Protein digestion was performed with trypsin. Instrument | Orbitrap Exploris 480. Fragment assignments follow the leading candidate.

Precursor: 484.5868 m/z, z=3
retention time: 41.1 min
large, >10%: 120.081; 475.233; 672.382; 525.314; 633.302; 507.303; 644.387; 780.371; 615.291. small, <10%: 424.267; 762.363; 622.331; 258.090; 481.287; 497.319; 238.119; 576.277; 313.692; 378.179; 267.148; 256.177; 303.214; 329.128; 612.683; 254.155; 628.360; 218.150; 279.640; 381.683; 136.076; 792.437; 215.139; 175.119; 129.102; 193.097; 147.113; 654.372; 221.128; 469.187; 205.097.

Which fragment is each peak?
147.113 → y1+ +K
218.150 → y2+ +A
378.179 → y3+ +C[Carbamidomethyl]
475.233 → y4+ +P
238.119 → y4++
576.277 → y5+ +T
633.302 → y6+ +G
780.371 → y7+ +F
256.177 → b2+ +RV
424.267 → b4+ +PA
525.314 → b5+ +T
672.382 → b6+ +F
129.102 → y1-H2O+
279.640 → y5-H2O++
615.291 → y6-H2O+
762.363 → y7-H2O+
381.683 → y7-H2O++
120.081 → b2-NH3++
507.303 → b5-H2O+
254.155 → b5-H2O++
654.372 → b6-H2O+
497.319 → a5+
644.387 → a6+
205.097 → int. FG
258.090 → int. PC[Carbamidomethyl]
329.128 → int. PC[Carbamidomethyl]A

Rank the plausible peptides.
1. RVPATFFGTPC[Carbamidomethyl]AK (high, 99%)

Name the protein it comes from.
Properdin (A0A8P4KNM1), residues 651 to 663.